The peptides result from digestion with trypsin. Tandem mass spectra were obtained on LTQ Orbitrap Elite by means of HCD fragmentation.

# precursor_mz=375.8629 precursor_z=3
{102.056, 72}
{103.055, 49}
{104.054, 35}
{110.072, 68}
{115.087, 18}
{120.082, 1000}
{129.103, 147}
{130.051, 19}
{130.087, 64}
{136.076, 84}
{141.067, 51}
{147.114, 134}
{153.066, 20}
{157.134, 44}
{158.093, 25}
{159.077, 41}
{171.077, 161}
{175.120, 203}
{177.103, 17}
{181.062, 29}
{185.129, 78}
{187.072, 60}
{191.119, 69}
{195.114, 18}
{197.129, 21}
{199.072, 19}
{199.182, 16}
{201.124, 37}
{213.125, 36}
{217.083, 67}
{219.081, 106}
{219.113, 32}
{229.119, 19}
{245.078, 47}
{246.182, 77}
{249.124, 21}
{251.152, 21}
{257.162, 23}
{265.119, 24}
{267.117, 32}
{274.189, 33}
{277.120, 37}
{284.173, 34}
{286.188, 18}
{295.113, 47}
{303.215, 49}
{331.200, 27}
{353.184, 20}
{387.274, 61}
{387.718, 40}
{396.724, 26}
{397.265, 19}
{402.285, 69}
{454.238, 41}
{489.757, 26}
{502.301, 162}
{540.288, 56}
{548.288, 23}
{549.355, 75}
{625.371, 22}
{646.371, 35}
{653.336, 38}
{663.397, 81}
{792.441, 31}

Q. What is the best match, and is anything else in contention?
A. FADENFVKR
Estimated probability: 0.99
Other candidates: none

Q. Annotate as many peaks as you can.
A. 120.082 immonium F, 175.120 y1, 663.397 y5, 549.355 y4, 102.056 immonium E, 402.285 y3, 191.119 a2, 217.083 internal-DE-28, 187.072 internal-AD, 303.215 y2, 245.078 internal-DE, 159.077 internal-AD-28, 454.238 y7^2, 387.718 y6-18^2, 646.371 y5-17, 219.113 b2, 792.441 y6, 396.724 y6^2, 489.757 y8^2, 158.093 y1-17, 286.188 y2-17

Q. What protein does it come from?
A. Peptidyl-prolyl cis-trans isomerase (CYP1, P22011), residues 81 to 89.

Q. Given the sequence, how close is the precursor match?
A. Taking 375.8611 as the calculated m/z, the error equals +4.8 ppm.

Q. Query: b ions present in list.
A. b2.

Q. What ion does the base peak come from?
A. Ion immonium F is the peak at m/z 120.082: the immonium ion of phenylalanine.